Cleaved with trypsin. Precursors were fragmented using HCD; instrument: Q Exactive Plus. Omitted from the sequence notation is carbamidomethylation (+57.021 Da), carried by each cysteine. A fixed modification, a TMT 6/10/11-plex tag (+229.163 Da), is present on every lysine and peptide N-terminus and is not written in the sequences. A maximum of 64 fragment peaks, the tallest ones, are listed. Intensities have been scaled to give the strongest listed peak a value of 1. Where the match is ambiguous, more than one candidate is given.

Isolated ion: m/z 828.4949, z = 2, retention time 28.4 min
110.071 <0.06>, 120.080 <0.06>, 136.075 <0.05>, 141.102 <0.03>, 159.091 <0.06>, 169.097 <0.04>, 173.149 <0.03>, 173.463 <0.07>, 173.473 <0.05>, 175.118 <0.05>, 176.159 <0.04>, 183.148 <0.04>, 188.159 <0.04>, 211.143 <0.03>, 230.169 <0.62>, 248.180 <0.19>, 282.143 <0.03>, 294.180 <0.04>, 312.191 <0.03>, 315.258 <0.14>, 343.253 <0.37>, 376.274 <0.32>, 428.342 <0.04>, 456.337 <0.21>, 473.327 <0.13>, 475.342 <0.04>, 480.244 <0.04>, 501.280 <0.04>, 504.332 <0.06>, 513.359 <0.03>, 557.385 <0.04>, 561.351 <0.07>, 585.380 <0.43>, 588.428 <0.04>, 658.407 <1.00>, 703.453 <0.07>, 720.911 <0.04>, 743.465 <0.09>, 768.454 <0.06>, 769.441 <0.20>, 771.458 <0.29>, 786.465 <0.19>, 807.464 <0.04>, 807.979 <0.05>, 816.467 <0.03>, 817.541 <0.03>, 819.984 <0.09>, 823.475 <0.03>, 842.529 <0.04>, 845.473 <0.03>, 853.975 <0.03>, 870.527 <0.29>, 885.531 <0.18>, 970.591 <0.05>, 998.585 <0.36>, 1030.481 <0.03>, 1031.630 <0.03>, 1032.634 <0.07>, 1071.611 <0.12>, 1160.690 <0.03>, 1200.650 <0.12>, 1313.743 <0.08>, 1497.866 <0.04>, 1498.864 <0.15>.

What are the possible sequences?
1. LIEWVQPGQK | confident

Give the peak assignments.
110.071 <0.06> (n/a), 120.080 <0.06> (n/a), 136.075 <0.05> (n/a), 141.102 <0.03> (n/a), 159.091 <0.06> (imm. W), 169.097 <0.04> (n/a), 173.149 <0.03> (n/a), 173.463 <0.07> (n/a), 173.473 <0.05> (n/a), 175.118 <0.05> (n/a), 176.159 <0.04> (n/a), 183.148 <0.04> (n/a), 188.159 <0.04> (n/a), 211.143 <0.03> (n/a), 230.169 <0.62> (intact tag), 248.180 <0.19> (n/a), 282.143 <0.03> (n/a), 294.180 <0.04> (n/a), 312.191 <0.03> (n/a), 315.258 <0.14> (a1), 343.253 <0.37> (b1), 376.274 <0.32> (y1), 428.342 <0.04> (a2), 456.337 <0.21> (b2), 473.327 <0.13> (n/a), 475.342 <0.04> (n/a), 480.244 <0.04> (n/a), 501.280 <0.04> (n/a), 504.332 <0.06> (y2), 513.359 <0.03> (n/a), 557.385 <0.04> (a3), 561.351 <0.07> (y3), 585.380 <0.43> (b3), 588.428 <0.04> (n/a), 658.407 <1.00> (y4), 703.453 <0.07> (n/a), 720.911 <0.04> (n/a), 743.465 <0.09> (a4), 768.454 <0.06> (n/a), 769.441 <0.20> (y5-NH3), 771.458 <0.29> (b4), 786.465 <0.19> (y5), 807.464 <0.04> (n/a), 807.979 <0.05> (n/a), 816.467 <0.03> (n/a), 817.541 <0.03> (n/a), 819.984 <0.09> (p-NH3(2+)), 823.475 <0.03> (n/a), 842.529 <0.04> (a5), 845.473 <0.03> (n/a), 853.975 <0.03> (n/a), 870.527 <0.29> (b5), 885.531 <0.18> (y6), 970.591 <0.05> (a6), 998.585 <0.36> (b6), 1030.481 <0.03> (n/a), 1031.630 <0.03> (n/a), 1032.634 <0.07> (n/a), 1071.611 <0.12> (y7), 1160.690 <0.03> (n/a), 1200.650 <0.12> (y8), 1313.743 <0.08> (y9), 1497.866 <0.04> (n/a), 1498.864 <0.15> (n/a).

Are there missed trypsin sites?
No missed sites.

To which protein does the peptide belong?
AB hydrolase-1 domain-containing protein (CTHT_0018080, G0S2Q4, Chaetomium thermophilum), residues 346 to 355.

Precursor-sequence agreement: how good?
Since the calculated m/z is 828.4979, the error works out to -3.6 ppm.